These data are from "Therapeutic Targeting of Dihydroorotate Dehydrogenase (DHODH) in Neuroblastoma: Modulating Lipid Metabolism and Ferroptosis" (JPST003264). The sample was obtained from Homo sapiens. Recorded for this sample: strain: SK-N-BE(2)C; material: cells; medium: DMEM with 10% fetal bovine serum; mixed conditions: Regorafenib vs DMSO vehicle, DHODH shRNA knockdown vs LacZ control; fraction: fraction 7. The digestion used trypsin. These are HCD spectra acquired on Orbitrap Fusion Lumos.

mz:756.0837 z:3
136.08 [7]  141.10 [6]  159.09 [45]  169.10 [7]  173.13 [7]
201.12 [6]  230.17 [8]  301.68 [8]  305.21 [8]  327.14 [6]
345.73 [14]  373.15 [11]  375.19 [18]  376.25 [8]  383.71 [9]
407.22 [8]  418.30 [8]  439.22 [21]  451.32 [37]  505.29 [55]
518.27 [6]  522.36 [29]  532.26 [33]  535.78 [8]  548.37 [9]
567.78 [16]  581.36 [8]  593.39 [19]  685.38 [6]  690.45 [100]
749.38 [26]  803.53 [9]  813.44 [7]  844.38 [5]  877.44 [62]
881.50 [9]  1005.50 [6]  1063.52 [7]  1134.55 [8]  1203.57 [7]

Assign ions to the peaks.
y4 (690.45), b5 (877.44), b2 (505.29), immonium W (159.09), y1 (451.32), y2 (522.36), b4 (749.38), y3 (593.39), y4^2 (345.73), int. PM(+15.99)Q (373.15), y5 (803.53), b7 (1134.55), intact tag (305.21), b1 (376.25), int. PA (169.10), b6 (1063.52), int. SL-28 (173.13), b5-64 (813.44), b8-18 (1203.57), int. SL (201.12), b4-64 (685.38), int. PA-28 (141.10)

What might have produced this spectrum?
1. (+304.21)-AEPM(+15.99)QWASLELPAAK(+304.21) (prob. 99%)

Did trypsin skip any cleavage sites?
None.

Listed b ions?
b1, b2, b4, b5, b6 and b7.